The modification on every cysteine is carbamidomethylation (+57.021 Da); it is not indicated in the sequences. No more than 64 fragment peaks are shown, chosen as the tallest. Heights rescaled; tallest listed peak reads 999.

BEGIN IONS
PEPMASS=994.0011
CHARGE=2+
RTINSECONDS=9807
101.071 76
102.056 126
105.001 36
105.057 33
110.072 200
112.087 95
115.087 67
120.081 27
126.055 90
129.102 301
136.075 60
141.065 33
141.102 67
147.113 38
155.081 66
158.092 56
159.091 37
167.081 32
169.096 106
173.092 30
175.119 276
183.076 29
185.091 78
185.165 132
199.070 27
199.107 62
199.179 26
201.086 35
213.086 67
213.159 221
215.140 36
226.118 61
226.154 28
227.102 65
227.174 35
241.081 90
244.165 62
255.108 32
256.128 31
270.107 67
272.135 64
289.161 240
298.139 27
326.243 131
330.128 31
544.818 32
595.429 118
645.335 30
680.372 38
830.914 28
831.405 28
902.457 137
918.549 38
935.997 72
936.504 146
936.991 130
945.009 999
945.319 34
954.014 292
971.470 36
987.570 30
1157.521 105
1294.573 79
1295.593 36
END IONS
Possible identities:
1. LVLIRHGES[Phospho]AWNLENR: 0.99
Calculated mass: 1985.9837 Da
Precursor error: +2.0 ppm
Backbone bonds with an ion: 8 of 15
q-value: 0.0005
Measured neutral mass: 1985.988 Da
Fragment annotation: imm. E 102.056, imm. H 110.072, imm. R-NH3 112.087, y1-NH3 158.092, imm. W 159.091, y1 175.119, a2 185.165, internal LI-CO 199.179, b2 213.159, internal LI 227.174, y2-NH3 272.135, y2 289.161, b3 326.243, b5 595.429, y5 645.335, y6 831.405, b8 918.549, precursor-H3PO4²⁺ 945.009, y8-H3PO4 971.470, b9-H3PO4 987.570, y10-H3PO4 1157.521

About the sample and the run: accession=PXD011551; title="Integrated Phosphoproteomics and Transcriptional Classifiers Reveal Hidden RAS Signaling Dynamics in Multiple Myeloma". Source species: Homo sapiens. Recorded for this sample: health: multiple myeloma; strain: MM.1S; extract: phosphopeptide enrichment (Fe3+-IMAC). Cleaved with trypsin. The mass spectrometer used was Q Exactive Plus, with HCD as the fragmentation method.